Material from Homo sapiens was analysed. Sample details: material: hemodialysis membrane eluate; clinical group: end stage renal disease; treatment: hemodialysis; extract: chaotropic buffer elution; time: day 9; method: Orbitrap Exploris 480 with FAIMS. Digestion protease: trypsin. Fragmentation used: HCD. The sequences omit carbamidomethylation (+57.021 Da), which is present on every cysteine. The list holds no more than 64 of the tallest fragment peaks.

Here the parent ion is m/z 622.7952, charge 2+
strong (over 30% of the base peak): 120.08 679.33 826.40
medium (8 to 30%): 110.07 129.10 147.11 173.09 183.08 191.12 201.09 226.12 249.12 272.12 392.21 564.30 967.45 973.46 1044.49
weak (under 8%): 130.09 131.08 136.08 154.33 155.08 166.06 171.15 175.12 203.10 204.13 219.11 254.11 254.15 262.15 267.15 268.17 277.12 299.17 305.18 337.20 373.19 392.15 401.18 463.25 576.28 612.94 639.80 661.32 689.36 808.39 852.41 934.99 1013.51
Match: EAAFFDTASTGK (99%)
Modifications: none | Chemical formula: C55H81N13O20 | Precursor error: +3.0 ppm | Matched intensity: 72% | Bond coverage: 10 of 11 | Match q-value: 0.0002 | From protein: Fibrinogen alpha chain (FGA, P02671) | Protein positions: 516-527 | Precursor neutral mass: 1243.576 Da | Specificity: one end was not made by the enzyme | Order not fixed by the main ion series: E1-A2
Assigned peaks:
m/z 120.08: imm F
m/z 129.10: y1-18
m/z 130.09: y1-17
m/z 147.11: y1
m/z 173.09: a2
m/z 183.08: b2-18
m/z 191.12: int(AF-28)
m/z 201.09: b2
m/z 204.13: y2
m/z 219.11: int(AF)
m/z 254.11: b3-18
m/z 272.12: b3
m/z 305.18: y3
m/z 392.21: y4
m/z 401.18: b4-18
m/z 463.25: y5
m/z 564.30: y6
m/z 661.32: y7-18
m/z 679.33: y7
m/z 808.39: y8-18
m/z 826.40: y8
m/z 973.46: y9